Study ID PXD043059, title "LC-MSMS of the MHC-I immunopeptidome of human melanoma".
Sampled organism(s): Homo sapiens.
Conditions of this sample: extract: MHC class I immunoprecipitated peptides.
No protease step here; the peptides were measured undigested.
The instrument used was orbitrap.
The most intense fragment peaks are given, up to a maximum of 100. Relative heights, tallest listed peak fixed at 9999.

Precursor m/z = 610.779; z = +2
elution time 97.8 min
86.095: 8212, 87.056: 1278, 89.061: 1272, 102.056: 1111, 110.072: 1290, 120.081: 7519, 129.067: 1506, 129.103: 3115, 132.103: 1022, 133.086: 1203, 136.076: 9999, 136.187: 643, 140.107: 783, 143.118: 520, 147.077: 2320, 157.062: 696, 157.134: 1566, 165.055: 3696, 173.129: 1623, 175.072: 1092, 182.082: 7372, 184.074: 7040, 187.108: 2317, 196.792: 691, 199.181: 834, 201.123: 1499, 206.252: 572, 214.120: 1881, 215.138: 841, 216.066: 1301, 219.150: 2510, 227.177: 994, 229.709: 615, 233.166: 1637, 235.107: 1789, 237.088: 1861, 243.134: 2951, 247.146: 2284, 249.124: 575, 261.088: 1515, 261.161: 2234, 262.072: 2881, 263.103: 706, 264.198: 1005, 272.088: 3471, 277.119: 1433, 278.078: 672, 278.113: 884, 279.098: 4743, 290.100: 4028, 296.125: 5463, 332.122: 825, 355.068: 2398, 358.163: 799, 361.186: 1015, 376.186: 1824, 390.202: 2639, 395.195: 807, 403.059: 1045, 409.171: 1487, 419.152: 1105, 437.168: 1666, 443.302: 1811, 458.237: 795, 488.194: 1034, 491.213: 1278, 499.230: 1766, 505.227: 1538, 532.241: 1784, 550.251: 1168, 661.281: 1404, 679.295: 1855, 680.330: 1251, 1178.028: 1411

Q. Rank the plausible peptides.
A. SSDFLEFVNY, probability 0.99

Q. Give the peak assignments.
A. imm Y (136.076), imm L/I (86.095), imm F (120.081), y1 (182.082), y2 (296.125), y2-NH3 (279.098), b3 (290.100), b3-H2O (272.088), LE internal (243.134), FLE internal (390.202), FV-CO internal (219.150), a2 (147.077), FV internal (247.146), FL internal (261.161), VN internal (214.120), b6 (679.295), DFL internal (376.186), DF-CO internal (235.107), b5-H2O (532.241), b4 (437.168), FL-CO internal (233.166), a4 (409.171), EF internal (277.119), b6-H2O (661.281), imm N (87.056), b5 (550.251), imm E (102.056), b2 (175.072), FVN internal (361.186), y2-H2O (278.113), LE-CO internal (215.138), y3 (395.195), DF internal (263.103), b2-H2O (157.062), EF-CO internal (249.124)

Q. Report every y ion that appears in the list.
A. y1, y2 and y3.

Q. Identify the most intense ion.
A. Identity of m/z 136.076: imm Y - the immonium ion of tyrosine.

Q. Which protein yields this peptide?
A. Tyrosine-protein phosphatase non-receptor type 3 (PTPN3, P26045), residues 818 to 827.